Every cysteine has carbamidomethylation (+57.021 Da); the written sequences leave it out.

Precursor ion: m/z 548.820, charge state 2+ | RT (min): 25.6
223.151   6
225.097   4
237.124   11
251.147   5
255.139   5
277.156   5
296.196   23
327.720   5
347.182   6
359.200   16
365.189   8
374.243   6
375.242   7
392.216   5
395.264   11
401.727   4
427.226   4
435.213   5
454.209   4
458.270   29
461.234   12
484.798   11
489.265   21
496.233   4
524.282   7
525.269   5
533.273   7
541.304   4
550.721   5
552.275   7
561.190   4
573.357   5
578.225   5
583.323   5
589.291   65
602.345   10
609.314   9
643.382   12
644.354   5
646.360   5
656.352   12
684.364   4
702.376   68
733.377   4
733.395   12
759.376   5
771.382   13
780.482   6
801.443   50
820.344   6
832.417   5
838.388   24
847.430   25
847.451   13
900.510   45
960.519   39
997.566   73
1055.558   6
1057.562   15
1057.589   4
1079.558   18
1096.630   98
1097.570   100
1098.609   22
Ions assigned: 461.234 [y5] | 589.291 [y7] | 702.376 [y8] | 801.443 [y9] | 900.510 [y10] | 997.566 [y11] | 296.196 [b3] | 395.264 [b4] | 684.364 [y8-H2O] | 392.216 [y9-H2O++] | 1096.630 [precursor]
Candidate peptides:
1. VPVVIGAGGAEK (high)
Mods: none
Chemical formula: C49H85N13O15
Share of listed intensity explained: 44%
Bond coverage: 6 of 11
Protein: Malate dehydrogenase (mdh, B8GVT2)
Residues the ladder does not order: G6-A7, G8-K12

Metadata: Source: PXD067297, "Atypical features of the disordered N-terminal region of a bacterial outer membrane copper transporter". The origin of the sample is Caulobacter vibrioides NA1000. Sample details: strain: NA1000; medium: PYE. Proteins were cut into peptides with trypsin. Recorded on timsTOF Pro.